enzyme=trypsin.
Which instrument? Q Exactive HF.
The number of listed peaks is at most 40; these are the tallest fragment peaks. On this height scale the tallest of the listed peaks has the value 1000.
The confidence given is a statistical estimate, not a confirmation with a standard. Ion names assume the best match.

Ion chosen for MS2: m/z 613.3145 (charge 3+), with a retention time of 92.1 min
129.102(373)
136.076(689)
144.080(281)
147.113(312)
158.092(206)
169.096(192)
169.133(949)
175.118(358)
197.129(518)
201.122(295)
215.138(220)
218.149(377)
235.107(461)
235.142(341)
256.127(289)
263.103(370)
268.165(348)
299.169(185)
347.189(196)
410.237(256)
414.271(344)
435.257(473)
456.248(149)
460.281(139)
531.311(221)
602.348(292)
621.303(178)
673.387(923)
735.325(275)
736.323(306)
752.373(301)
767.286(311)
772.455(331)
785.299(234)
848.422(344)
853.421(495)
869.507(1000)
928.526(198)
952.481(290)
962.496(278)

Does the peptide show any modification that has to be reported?
The answer is no.

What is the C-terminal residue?
K (lysine).

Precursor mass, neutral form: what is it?
1836.922 Da [(m/z − 1.00728) × 3].

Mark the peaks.
y1-H2O 129.10
y1 147.11
int(AP) 169.10
int(PV-CO) 169.13
int(PV) 197.13
y2-NH3 201.12
y2 218.15
int(APV) 268.17
y3 347.19
int(PVAAA) 410.24
y9 2+ 435.26
y4 460.28
y5 531.31
y6 602.35
y7 673.39
b8-H2O 767.29
y8 772.46
b8 785.30
y9 869.51

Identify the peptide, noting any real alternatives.
NGPNEGESLAPVAAALEAK
Chance of being right: 0.99